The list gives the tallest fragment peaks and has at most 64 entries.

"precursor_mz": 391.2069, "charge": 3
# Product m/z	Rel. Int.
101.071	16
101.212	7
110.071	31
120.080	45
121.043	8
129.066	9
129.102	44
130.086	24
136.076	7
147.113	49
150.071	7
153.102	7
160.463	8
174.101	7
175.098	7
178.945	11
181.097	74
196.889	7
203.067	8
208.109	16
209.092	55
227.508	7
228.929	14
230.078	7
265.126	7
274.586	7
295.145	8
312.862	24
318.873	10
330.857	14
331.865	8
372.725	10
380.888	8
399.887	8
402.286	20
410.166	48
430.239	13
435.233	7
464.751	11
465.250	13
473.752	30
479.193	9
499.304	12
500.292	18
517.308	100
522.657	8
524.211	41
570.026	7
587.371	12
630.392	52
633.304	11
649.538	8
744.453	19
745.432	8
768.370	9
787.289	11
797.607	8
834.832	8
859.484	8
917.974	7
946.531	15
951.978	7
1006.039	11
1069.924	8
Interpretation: QPSNN[Deamidated]LDRVK, possible, 50%; alternatively QPSN[Deamidated]NLDRVK, possible, 45%
The site of the modification is ambiguous.
From protein: Protein kinase C alpha type (PRKCA, P17252)
Location: 326-335
Taxon: Homo sapiens
Precursor neutral mass: 1170.599 Da
Marked peaks for the leading candidate:
147.113,y1 +K
402.286,y3 +RV
517.308,y4 +D
630.392,y5 +L
745.432,y6 +N[Deamidated]
430.239,y7^2 +N
473.752,y8^2 +S
129.102,y1-H2O
130.086,y1-NH3
499.304,y4-H2O
500.292,y4-NH3
464.751,y8-H2O^2
208.109,b2-H2O
209.092,b2-NH3
295.145,b3-H2O
410.166,b4-NH3
524.211,b5-H2O
101.071,a1
230.078,internal NN[Deamidated]

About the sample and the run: In terms of species, the sample is from Homo sapiens. Proteolysis: trypsin. Fragmentation method: HCD.